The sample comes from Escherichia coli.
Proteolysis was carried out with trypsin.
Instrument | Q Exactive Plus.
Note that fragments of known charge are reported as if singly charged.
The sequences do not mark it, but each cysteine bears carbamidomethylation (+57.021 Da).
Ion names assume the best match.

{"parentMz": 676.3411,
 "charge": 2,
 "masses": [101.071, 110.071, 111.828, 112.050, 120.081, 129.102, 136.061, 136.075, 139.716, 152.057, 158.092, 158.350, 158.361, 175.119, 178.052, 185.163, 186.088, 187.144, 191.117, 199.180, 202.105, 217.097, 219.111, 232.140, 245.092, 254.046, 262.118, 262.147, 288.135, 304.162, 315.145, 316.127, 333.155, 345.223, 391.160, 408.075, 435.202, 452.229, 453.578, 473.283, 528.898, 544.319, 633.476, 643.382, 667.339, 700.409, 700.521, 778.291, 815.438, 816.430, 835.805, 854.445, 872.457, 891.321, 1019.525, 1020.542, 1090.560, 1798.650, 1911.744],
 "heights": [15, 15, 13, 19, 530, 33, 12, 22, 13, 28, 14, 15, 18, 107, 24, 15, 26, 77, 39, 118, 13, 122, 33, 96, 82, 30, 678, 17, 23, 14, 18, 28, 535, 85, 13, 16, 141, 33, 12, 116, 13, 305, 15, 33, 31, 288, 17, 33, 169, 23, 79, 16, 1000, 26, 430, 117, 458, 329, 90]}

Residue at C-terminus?
R (arginine).

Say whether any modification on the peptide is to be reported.
Nope.

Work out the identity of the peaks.
- 175.119: y1
- 232.140: y2
- 345.223: y3
- 473.283: y4
- 544.319: y5
- 643.382: y6
- 700.409: y7
- 815.438: y8
- 872.457: y9
- 1019.525: y10
- 1090.560: y11
- 262.118: b2
- 333.155: b3
- 158.092: y1-NH3
- 854.445: y9-H2O
- 245.092: b2-NH3
- 315.145: b3-H2O
- 316.127: b3-NH3
- 667.339: precursor-H2O^2+
- 186.088: int(NA)
- 191.117: int(AF-CO)
- 219.111: int(AF)
- 391.160: int(AFGD)
- 101.071: Imm-Q
- 120.081: Imm-F

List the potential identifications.
FNAFGDGVAQLGR
Posterior probability: 0.99
Other possibilities: n/a

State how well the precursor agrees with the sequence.
Calculation gives m/z 676.3413, hence an error of -0.3 ppm.